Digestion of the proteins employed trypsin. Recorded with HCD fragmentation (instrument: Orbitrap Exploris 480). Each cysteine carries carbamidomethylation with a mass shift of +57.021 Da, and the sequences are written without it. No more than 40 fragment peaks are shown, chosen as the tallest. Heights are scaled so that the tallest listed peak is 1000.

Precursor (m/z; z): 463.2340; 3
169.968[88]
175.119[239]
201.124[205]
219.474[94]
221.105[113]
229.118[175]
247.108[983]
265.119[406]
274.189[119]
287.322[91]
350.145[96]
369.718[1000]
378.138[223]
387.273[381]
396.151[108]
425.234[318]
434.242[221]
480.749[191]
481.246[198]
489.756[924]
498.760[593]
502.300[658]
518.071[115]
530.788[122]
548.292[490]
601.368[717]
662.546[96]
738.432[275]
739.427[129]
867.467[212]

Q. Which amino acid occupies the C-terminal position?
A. Residue: arginine (R).

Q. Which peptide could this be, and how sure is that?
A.
1) EYVEEHVDLVR (firm, 99%)

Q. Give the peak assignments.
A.
mz,ion
175.119,y1
201.124,int(VE-CO)
229.118,int(VE)
265.119,a2
274.189,y2
369.718,y6^2
387.273,y3
396.151,int(EEH)
425.234,y7-H2O^2
434.242,y7^2
489.756,y8-H2O^2
498.760,y8^2
502.300,y4
548.292,y9^2
601.368,y5
738.432,y6
867.467,y7

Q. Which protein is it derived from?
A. C-1-tetrahydrofolate synthase, cytoplasmic (BV898_13040, A0A1W0WC16, Hypsibius exemplaris), residues 734 to 744.

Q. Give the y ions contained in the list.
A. y1, y2, y3, y4, y5, y6, y7, y8 and y9.

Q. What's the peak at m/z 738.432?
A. The peak at m/z 738.432 belongs to y6, i.e. the last 6 residues (HVDLVR), charge 1+.